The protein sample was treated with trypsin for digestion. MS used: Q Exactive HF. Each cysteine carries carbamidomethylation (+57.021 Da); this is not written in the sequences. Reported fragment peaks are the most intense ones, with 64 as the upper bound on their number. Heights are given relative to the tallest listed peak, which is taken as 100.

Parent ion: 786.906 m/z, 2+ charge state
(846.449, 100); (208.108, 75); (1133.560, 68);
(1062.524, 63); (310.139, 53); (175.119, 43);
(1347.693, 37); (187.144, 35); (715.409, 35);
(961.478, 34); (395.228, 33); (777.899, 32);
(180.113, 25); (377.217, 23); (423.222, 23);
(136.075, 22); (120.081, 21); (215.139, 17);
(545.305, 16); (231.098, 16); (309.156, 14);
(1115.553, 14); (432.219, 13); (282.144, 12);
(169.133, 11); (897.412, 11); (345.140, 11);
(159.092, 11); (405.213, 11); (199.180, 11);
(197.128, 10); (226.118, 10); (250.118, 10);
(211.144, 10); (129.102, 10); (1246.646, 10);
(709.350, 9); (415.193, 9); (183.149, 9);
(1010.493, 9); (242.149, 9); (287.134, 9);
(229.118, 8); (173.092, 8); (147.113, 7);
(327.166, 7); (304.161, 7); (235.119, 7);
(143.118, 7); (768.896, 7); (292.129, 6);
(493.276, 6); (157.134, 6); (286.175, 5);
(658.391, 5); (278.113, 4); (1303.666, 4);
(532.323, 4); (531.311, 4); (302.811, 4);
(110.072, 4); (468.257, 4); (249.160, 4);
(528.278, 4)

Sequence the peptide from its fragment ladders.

Precursor m/z = 786.906, charge = 2+, neutral mass = 1571.797 Da.

y ladder (C-terminus first), start = water + proton (19.018):
y1 175.119: +156.101 = R
y2 304.161: +129.042 = E
y3 432.219: +128.058 = Q
y4 545.305: +113.086 = L/I
y5 658.391: +113.086 = L/I
y6 715.409: +57.018 = G
y7 846.449: +131.040 = M
y8 961.478: +115.029 = D
y9 1062.524: +101.046 = T
y10 1133.560: +71.036 = A
y11 1246.646: +113.086 = L/I
y12 1347.693: +101.047 = T
Remaining mass between the last y ion and MH+: 225.11 = possibly P + Q (order not shown)

Take a proton (1.007) as the start and read the b series from the N-terminus:
b2 226.118: +225.111 = possibly P + Q (order not shown)
b3 327.166: +101.048 = T

What the steps support is <gap 225.111>TLATDMGLLQER; they leave the rest open. L stands for leucine or isoleucine, which have the same mass.

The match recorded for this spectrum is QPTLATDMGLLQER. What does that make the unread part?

The gap of 225.111 is QP, calculated 225.111.
Total: 1571.798 Da calculated, 1571.797 Da from the precursor.

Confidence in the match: very strong
Ions assigned: 173.092: AT internal, 175.119: y_1+, 187.144: TL-CO internal, 197.128: TL-H2O internal, 208.108: b_2-H2O+, 215.139: TL internal, 226.118: b_2+, 242.149: LQ internal, 286.175: TLA internal, 287.134: y_2-NH3+, 304.161: y_2+, 309.156: b_3-H2O+, 310.139: b_3-NH3+, 327.166: b_3+, 415.193: y_3-NH3+, 423.222: b_4-NH3+, 432.219: y_3+, 493.276: b_5-H2O+, 528.278: y_4-NH3+, 545.305: y_4+, 658.391: y_5+, 709.350: b_7-H2O+, 715.409: y_6+, 777.899: precursor-H2O++, 846.449: y_7+, 897.412: b_9-H2O+, 961.478: y_8+, 1010.493: b_10-H2O+, 1062.524: y_9+, 1115.553: y_10-H2O+, 1133.560: y_10+, 1246.646: y_11+, 1347.693: y_12+